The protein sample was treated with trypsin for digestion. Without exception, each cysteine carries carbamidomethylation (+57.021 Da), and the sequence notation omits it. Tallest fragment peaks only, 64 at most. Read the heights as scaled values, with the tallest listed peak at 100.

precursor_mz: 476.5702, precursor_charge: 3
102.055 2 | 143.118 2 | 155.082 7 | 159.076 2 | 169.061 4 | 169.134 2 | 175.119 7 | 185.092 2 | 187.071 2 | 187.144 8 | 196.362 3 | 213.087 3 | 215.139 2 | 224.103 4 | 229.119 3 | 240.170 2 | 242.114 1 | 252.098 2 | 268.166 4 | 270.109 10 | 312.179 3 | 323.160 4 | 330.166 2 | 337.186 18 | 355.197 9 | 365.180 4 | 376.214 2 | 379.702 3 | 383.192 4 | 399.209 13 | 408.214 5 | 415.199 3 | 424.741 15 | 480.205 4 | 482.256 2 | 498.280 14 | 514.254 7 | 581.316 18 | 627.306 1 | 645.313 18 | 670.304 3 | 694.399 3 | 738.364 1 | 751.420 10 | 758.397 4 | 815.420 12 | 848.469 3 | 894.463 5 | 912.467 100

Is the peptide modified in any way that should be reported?
Yes, the peptide bears oxidation on M9.

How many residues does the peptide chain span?
A total of 13 residues.

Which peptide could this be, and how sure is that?
- EGTLDPGIM[+15.9949]VSHR (very strong, 99%)

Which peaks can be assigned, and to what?
y(1) +R (175.119) | y(2) +H (312.179) | y(3) +S (399.209) | y(4) +V (498.280) | y(5) +M[+15.9949] (645.313) | y(5)++ (323.160) | y(6) +I (758.397) | y(6)++ (379.702) | y(7) +G (815.420) | y(7)++ (408.214) | y(8) +P (912.467) | y(9)++ +D (514.254) | b(2) +EG (187.071) | b(7) (670.304) | y(5)-CH4SO (581.316) | y(6)-CH4SO (694.399) | y(7)-CH4SO (751.420) | y(7)-CH4SO++ (376.214) | y(8)-CH4SO (848.469) | y(8)-H2O (894.463) | y(9)-CH4SO++ (482.256) | b(2)-H2O (169.061) | b(3)-H2O (270.109) | b(4)-H2O (383.192) | a(1) (102.055) | a(2) (159.076) | internal PG (155.082) | internal DP-CO (185.092) | internal TL-CO (187.144) | internal DP (213.087) | internal TL (215.139) | internal LD (229.119) | internal PGI (268.166) | internal TLD (330.166) | internal PGIM[+15.9949] (415.199)

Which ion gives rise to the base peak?
mz=912.467; ion=y(8); description=the last 8 residues (PGIMVSHR), charge 1+

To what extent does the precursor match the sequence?
The mass error is +0.9 ppm, as the calculated m/z is 476.5698.

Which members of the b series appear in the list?
b2 and b7.

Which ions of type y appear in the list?
y1, y2, y3, y4, y5, y6, y7, y8 and y9.